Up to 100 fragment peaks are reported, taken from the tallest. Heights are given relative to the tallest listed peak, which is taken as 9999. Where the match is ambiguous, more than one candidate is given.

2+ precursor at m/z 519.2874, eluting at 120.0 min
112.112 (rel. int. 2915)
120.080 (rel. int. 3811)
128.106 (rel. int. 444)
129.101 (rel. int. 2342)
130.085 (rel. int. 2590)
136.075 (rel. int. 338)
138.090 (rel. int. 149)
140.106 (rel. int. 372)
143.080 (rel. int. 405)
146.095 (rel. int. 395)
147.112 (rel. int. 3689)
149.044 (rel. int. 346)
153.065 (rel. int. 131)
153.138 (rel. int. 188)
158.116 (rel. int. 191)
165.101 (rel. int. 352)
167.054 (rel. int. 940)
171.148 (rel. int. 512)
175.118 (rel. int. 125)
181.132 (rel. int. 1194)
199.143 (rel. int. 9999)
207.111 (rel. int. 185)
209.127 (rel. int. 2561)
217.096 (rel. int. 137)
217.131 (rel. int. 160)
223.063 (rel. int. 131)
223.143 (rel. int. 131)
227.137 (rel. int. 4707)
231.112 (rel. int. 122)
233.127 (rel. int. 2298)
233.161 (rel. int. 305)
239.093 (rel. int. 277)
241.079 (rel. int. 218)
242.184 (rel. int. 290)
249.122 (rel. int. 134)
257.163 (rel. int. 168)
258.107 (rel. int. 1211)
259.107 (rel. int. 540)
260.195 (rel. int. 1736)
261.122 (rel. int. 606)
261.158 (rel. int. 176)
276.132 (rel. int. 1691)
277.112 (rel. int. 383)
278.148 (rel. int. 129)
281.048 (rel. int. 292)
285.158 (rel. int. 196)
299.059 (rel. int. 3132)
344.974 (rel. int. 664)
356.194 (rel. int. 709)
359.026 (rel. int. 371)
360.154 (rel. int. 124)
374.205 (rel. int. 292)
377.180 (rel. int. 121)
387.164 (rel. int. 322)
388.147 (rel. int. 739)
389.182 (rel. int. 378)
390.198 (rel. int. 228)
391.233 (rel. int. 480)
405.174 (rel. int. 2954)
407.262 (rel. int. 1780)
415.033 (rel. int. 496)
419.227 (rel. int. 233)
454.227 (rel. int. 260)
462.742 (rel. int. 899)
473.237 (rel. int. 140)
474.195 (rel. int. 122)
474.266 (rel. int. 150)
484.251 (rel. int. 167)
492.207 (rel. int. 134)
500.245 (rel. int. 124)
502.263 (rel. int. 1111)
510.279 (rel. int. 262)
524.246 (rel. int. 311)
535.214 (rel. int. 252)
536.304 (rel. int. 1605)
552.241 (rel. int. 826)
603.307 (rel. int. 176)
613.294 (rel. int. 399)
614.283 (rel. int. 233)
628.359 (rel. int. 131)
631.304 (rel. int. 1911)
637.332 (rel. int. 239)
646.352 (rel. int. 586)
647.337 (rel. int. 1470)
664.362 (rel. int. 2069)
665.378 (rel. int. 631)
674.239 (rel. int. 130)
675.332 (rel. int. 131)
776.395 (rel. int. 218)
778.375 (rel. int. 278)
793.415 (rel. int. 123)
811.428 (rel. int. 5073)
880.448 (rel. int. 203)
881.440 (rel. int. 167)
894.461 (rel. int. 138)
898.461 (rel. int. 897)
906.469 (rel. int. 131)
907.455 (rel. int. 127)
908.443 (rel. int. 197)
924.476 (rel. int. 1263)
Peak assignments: 147.112 = y_1 +K; 260.195 = y_2 +L; 407.262 = y_3 +F; 536.304 = y_4 +E; 664.362 = y_5 +Q; 811.428 = y_6 +F; 898.461 = y_7 +S; 140.106 = b_1 +(+26)-L; 227.137 = b_2 +S; 374.205 = b_3 +F; 502.263 = b_4 +Q; 631.304 = b_5 +E; 778.375 = b_6 +F; 129.101 = y_1-H2O; 130.085 = y_1-NH3; 242.184 = y_2-H2O; 646.352 = y_5-H2O; 647.337 = y_5-NH3; 793.415 = y_6-H2O; 880.448 = y_7-H2O; 881.440 = y_7-NH3; 209.127 = b_2-H2O; 356.194 = b_3-H2O; 484.251 = b_4-H2O; 613.294 = b_5-H2O; 614.283 = b_5-NH3; 112.112 = a_1; 199.143 = a_2; 474.266 = a_4; 603.307 = a_5; 510.279 = precursor-H2O^2; 233.161 = internal-FL-CO; 258.107 = internal-QE; 261.158 = internal-FL; 276.132 = internal-FQ; 387.164 = internal-FQE-H2O; 390.198 = internal-EFL; 405.174 = internal-FQE; 492.207 = internal-SFQE; 552.241 = internal-FQEF; 120.080 = immonium F
Suggested sequence: (+26)-LSFQEFLK
Certainty: leaning

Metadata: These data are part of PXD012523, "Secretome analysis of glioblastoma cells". This sample is of Homo sapiens origin. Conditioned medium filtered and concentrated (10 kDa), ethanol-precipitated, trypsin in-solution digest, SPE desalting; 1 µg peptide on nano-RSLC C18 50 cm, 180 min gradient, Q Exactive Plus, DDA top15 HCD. Recorded for this sample: strain: LN308 glioblastoma cell line; material: conditioned medium (secretome); medium: serum-free DMEM; extract: ethanol-precipitated proteins, tryptic digest. Digest: trypsin. Dissociation method: HCD.